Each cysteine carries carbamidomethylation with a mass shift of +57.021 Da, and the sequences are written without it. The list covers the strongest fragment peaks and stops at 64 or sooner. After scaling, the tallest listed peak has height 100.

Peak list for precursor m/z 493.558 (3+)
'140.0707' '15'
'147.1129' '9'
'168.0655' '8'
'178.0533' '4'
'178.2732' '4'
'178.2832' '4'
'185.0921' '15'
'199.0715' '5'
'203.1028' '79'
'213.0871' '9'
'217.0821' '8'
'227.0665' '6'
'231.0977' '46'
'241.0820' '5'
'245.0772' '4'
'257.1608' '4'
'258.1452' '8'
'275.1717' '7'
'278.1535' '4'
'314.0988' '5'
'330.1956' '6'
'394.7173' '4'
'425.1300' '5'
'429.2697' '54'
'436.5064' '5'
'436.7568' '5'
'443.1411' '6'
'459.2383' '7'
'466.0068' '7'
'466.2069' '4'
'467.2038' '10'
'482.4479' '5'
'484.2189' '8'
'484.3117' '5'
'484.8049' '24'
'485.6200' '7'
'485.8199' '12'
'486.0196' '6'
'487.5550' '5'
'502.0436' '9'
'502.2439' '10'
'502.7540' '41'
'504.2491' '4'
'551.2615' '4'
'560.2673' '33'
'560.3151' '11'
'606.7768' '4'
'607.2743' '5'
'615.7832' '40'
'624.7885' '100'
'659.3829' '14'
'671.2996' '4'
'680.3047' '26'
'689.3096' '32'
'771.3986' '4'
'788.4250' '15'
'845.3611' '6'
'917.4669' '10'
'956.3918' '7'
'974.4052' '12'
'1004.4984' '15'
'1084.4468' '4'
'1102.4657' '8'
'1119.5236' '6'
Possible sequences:
  TEEDSEEVREQK: high
Formula: C58H95N17O28 | Explained intensity: 65% | Backbone bonds with an ion: 10 of 11 | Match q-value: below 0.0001 | Source protein: Hsp90 co-chaperone Cdc37 (CDC37, Q16543) | Taxon: Homo sapiens | Precursor neutral mass: 1477.652 Da | Residues whose order the peaks leave open: R9-E10
Annotation: 147.1129 is y1 | 275.1717 is y2 | 560.3151 is y4 | 659.3829 is y5 | 330.1956 is y5++ | 788.4250 is y6 | 394.7173 is y6++ | 917.4669 is y7 | 459.2383 is y7++ | 1004.4984 is y8 | 502.7540 is y8++ | 1119.5236 is y9 | 560.2673 is y9++ | 624.7885 is y10++ | 689.3096 is y11++ | 231.0977 is b2 | 257.1608 is y2-H2O | 258.1452 is y2-NH3 | 771.3986 is y6-NH3 | 551.2615 is y9-H2O++ | 615.7832 is y10-H2O++ | 680.3047 is y11-H2O++ | 213.0871 is b2-H2O | 203.1028 is a2 | 487.5550 is precursor-H2O+++ | 199.0715 is internal SE-H2O | 217.0821 is internal SE | 227.0665 is internal ED-H2O | 245.0772 is internal ED

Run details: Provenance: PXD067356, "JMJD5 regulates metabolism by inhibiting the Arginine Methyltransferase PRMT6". The study's record names Homo sapiens and Mus musculus. Recorded for this sample: genotype: JMJD5 wild type. Digestion: trypsin. Fragment spectra were generated by HCD and measured on Orbitrap Fusion Lumos.